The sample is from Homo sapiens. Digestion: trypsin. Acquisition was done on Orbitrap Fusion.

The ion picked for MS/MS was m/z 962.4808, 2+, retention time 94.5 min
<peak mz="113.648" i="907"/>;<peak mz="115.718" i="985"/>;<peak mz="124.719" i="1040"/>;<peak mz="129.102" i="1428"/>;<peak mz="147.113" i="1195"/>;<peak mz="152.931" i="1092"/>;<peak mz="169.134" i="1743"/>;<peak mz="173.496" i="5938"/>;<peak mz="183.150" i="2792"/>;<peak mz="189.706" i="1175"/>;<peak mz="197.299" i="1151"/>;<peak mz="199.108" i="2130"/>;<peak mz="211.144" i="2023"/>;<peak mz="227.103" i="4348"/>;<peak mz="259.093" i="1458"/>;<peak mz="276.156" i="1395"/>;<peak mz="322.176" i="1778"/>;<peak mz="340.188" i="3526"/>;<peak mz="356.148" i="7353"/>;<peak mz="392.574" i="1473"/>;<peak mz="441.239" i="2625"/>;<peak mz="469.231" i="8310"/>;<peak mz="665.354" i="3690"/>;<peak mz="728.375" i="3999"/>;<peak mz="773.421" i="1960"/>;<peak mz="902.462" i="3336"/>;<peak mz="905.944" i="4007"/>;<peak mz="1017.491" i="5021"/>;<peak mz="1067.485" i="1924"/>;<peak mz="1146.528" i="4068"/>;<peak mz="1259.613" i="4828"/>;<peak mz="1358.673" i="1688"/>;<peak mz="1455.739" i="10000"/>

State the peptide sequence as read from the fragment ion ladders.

The precursor, m/z 962.4808 with charge state 2+, has neutral mass 1922.947 Da.

Take water plus a proton (19.018) as the start and read the y series from the C-terminus:
y1 147.113: +128.095 = K
y2 276.156: +129.043 = E
y? 773.421: +497.265 = unidentified residues
y? 902.462: +129.041 = E
y? 1017.491: +115.029 = D
y? 1146.528: +129.037 = E
y? 1259.613: +113.085 = L/I
y? 1358.673: +99.060 = V
y? 1455.739: +97.066 = P
Step from the final y ion to the whole peptide (MH+): 468.22 = unidentified residues

Stepping through the b ions from the N-terminus, beginning from a proton (1.007):
b2 211.144: +210.137 = a gap that could be L/I + P
b3 340.188: +129.044 = E
b4 469.231: +129.043 = E
b6 665.354: +196.123 = a gap that could be P + V

So far the sequence reads [210.137]EEPVLEDE[497.265]EK, with masses in place of the unread parts. Any L could be I.

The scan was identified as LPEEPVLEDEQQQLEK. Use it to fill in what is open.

LP weighs 210.137, for the gap of 210.137.
QQQL weighs 497.260, for the gap of 497.265.
Total: 1922.947 Da calculated, 1922.947 Da from the precursor.

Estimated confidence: confident, 99%
What each peak is: 147.11 = y1, 276.16 = y2, 773.42 = y6, 902.46 = y7, 1017.49 = y8, 1146.53 = y9, 1259.61 = y10, 1358.67 = y11, 1455.74 = y12, 728.38 = y12++, 905.94 = y15++, 211.14 = b2, 340.19 = b3, 469.23 = b4, 665.35 = b6, 129.10 = y1-H2O, 322.18 = b3-H2O, 183.15 = a2, 441.24 = a4, 199.11 = int PE-CO, 227.10 = int PE, 259.09 = int EE, 356.15 = int PEE